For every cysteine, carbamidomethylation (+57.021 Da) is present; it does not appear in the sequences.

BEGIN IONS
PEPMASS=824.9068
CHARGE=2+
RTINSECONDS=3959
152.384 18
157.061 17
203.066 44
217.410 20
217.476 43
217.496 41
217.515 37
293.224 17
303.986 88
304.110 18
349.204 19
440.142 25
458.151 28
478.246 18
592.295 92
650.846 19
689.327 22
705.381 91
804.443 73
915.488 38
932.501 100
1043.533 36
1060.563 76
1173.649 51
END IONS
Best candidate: SDEGSLQQVINETTK (very strong)
Modifications: none
Elemental formula: C67H113N19O29
Calculated monoisotopic mass: 1647.7952 Da
Mass error: +2.4 ppm
Intensity explained: 68%
Source protein: Mitochondrial carrier homolog 2 (mtch2, Q9PUL9)
Protein positions: 109-123
Species: Danio rerio
Order not fixed by the main ion series: S1-D2, E3-S5, T13-K15
Annotation: 203.066 -> b2 | 304.110 -> a3 | 349.204 -> y3 | 458.151 -> b5-H2O | 478.246 -> y4 | 592.295 -> y5 | 650.846 -> y12-NH3^2 | 705.381 -> y6 | 804.443 -> y7 | 915.488 -> y8-NH3 | 932.501 -> y8 | 1043.533 -> y9-NH3 | 1060.563 -> y9 | 1173.649 -> y10

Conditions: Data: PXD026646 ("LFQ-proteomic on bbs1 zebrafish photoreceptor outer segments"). Species sampled: Danio rerio. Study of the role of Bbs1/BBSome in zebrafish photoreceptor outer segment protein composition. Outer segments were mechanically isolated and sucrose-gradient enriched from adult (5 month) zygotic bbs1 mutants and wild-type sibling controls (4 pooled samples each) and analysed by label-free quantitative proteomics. The sample: material: photoreceptor outer segments (retina); genotype: wild type sibling; time: adult, 5 months; extract: sucrose gradient enriched outer segments. Proteins were cut into peptides with trypsin. Run on Q Exactive HF, fragmented with HCD.